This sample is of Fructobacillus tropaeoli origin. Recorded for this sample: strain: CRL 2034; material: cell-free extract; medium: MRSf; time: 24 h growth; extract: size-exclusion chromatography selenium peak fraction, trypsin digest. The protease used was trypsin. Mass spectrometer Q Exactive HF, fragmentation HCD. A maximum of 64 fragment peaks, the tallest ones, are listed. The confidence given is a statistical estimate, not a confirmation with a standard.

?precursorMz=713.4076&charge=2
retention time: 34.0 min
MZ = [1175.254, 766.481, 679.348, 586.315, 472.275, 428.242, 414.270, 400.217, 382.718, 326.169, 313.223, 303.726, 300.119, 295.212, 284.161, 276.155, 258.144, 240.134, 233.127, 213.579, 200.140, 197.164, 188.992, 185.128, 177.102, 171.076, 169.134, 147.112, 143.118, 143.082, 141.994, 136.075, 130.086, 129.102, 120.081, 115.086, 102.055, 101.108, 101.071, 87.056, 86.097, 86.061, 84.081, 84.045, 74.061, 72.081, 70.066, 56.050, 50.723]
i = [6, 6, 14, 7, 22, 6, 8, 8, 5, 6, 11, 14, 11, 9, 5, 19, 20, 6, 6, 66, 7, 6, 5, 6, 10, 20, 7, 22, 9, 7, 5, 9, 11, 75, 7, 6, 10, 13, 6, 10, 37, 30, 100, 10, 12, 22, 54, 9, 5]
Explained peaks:
70.066	P immonium
72.081	V immonium
74.061	T immonium
84.045	E-H2O immonium
84.081	K-NH3 immonium
86.097	L/I immonium
87.056	N immonium
101.071	Q immonium
101.108	a1
102.055	E immonium
129.102	y1-H2O
130.086	y1-NH3
147.112	y1
200.140	b2
258.144	y2-H2O
276.155	y2
295.212	b3-H2O
313.223	b3
326.169	internal-PVE
400.217	internal-ALTN
414.270	b4
472.275	y4
586.315	y5
Leading candidate: KALTNAIQNPVEK
How sure: 0.99
Close rivals: nothing close
Modifications: none
Elemental formula: C62H108N18O20
Explained intensity: 64%
Bond coverage: 7 of 12
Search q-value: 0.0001
Measured neutral mass: 1424.801 Da
Order not fixed by the main ion series: K1-A2, N5-Q8, P10-V11